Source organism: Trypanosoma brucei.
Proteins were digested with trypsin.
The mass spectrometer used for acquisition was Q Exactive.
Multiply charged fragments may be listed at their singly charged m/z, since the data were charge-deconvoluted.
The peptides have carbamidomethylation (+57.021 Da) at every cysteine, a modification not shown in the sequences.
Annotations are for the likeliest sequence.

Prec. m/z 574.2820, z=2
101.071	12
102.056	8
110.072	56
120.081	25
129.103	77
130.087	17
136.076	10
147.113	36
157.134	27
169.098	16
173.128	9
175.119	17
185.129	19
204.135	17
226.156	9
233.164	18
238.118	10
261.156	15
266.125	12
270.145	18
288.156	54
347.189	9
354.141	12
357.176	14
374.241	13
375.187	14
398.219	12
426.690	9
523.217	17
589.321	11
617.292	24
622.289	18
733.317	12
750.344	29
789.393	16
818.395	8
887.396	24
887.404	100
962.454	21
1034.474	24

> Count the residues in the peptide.
Residues: 9.

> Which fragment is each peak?
imm. Q (101.071), imm. H (110.072), imm. F (120.081), y1-H2O (129.103), y1-NH3 (130.087), y1 (147.113), a2 (233.164), HQ internal (266.125), b3 (398.219), y4 (523.217), y5 (622.289), y6-NH3 (733.317), y6 (750.344), y7 (887.404), y8 (1034.474)

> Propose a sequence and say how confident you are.
#1 LFHQVCTDK - 99%

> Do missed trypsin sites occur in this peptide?
No missed sites.

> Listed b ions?
b3.

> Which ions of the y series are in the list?
y1, y4, y5, y6, y7 and y8.